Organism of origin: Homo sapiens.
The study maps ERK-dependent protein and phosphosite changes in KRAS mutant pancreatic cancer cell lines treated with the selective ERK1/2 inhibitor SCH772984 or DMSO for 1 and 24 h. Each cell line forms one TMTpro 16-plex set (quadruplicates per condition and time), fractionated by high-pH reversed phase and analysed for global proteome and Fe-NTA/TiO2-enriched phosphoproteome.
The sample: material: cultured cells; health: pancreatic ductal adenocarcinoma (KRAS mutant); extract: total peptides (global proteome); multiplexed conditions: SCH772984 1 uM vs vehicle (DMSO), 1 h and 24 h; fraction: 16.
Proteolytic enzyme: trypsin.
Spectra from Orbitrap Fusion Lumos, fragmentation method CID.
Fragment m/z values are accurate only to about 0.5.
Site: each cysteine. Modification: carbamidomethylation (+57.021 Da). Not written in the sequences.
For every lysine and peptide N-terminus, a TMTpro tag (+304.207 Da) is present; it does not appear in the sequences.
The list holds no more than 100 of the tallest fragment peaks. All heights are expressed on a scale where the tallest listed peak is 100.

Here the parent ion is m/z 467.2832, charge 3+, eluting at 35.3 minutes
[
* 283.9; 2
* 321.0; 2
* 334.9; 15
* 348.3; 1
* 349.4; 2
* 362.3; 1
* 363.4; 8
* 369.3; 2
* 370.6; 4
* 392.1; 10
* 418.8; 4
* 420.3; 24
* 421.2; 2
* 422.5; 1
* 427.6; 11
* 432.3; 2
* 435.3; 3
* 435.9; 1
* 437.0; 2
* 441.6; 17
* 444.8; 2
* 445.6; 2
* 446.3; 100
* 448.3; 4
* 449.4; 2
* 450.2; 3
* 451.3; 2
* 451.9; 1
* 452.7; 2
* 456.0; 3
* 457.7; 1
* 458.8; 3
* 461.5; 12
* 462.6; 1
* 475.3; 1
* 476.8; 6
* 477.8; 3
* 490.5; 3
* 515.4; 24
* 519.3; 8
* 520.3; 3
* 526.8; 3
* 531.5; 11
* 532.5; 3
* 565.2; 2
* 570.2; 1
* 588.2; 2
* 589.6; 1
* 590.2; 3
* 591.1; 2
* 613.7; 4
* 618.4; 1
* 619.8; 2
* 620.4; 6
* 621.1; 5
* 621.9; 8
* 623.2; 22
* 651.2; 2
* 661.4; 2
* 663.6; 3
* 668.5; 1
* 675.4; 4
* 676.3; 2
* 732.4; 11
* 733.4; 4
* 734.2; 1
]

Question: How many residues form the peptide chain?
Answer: Peptide length = 11 residues.

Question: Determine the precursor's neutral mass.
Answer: 1398.828 Da; that is (m/z − 1.00728) times 3.

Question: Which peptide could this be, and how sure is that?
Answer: LLHGGVAVSSR
Assignment confidence: confident, 99%

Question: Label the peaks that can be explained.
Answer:
ion	m/z
b3²⁺	334.9
b5²⁺	392.1
y9²⁺	435.3
b6²⁺	441.6
y4	448.3
precursor-H2O³⁺	461.5
b7²⁺	476.8
y5	519.3
y5 isotope	520.3
b2	531.5
b2 isotope	532.5
y7	675.4
y7 isotope	676.3
y8	732.4
y8 isotope	733.4

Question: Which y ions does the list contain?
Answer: y4, y5, y7, y8 and y9.